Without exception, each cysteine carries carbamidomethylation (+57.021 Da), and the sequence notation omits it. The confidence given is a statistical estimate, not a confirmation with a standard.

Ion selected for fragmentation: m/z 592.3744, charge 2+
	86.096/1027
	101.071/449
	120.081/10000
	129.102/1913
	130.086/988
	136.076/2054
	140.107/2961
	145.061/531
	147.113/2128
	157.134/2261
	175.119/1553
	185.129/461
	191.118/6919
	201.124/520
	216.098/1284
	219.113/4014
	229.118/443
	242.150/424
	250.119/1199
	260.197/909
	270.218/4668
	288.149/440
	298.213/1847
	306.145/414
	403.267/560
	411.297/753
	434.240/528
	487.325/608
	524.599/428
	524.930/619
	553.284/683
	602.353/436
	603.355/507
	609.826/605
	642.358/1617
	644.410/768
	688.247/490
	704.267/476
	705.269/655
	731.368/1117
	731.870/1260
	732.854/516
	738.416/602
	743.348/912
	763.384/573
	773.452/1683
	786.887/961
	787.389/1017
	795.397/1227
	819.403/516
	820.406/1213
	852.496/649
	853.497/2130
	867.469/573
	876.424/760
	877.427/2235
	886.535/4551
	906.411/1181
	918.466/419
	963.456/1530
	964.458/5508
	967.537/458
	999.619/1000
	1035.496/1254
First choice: K[Propionyl]LIELQAGKK
Posterior probability: 90%
Modified residues: propionylation on K1
Share of listed intensity explained: 26%
Cleavages seen: 6 of 9
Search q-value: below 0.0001
Source protein: Glucosidase 2 subunit beta (PRKCSH, P14314)
Species: Homo sapiens
Observed mass: 1182.734 Da
Fragment matches: 270.218 -> a_2 | 886.535 -> y_8 | 157.134 -> a_1 | 147.113 -> y_1 | 129.102 -> y_1-H2O | 298.213 -> b_2 | 773.452 -> y_7 | 86.096 -> imm. L/I | 999.619 -> y_9 | 130.086 -> y_1-NH3 | 644.410 -> y_6 | 411.297 -> b_3 | 403.267 -> y_4 | 101.071 -> imm. Q

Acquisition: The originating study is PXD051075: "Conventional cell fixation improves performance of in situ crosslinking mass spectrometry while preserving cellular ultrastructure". The study's record names Escherichia coli and Homo sapiens. Conditions of this sample: strain: A549; material: cells; treatment: no fixation; dose: 1 mM labeling reagent; time: 30 min labeling; medium: Ham's F-12K with 10% FBS. The protease used was trypsin. These are HCD spectra acquired on Orbitrap Eclipse.